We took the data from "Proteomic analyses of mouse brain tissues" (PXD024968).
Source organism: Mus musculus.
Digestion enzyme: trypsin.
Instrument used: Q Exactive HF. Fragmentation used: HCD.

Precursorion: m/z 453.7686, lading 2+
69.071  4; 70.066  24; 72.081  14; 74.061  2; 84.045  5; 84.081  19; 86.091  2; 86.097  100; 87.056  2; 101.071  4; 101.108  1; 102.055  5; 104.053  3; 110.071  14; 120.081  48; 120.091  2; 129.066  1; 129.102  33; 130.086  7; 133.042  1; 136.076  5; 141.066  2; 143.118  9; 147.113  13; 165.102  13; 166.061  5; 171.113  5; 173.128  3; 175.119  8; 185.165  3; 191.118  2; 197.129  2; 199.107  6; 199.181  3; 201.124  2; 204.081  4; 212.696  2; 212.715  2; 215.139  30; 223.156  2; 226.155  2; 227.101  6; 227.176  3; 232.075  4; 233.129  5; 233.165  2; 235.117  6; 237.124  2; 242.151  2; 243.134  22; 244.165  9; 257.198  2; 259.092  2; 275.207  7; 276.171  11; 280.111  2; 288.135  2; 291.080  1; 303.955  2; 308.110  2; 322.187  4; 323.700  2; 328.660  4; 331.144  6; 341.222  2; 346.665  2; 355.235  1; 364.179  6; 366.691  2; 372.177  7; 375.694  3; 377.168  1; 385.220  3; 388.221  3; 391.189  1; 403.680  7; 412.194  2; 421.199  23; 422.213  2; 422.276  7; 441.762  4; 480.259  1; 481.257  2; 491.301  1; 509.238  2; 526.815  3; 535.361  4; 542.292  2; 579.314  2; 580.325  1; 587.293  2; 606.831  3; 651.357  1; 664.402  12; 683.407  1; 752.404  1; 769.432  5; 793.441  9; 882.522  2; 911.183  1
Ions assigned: immonium E-H2O 84.045, immonium K-NH3 84.081, immonium L/I 86.097, immonium K 101.108, immonium E 102.055, immonium F 120.081, y1-H2O 129.102, y1-NH3 130.086, y1 147.113, a2 215.139, b2 243.134, y2-H2O 257.198, EE internal 259.092, y2 275.207, FK internal 276.171, y5-H2O 2+ 323.700, b3 372.177, y6-H2O 2+ 388.221, y3 422.276, y4 535.361, y5 664.402, y6 793.441
Likeliest peptide: IEEIFKK
Posterior probability: 99%
Formula: C43H71N9O12
Backbone bonds with an ion: 6 of 6
Neutral mass: 905.523 Da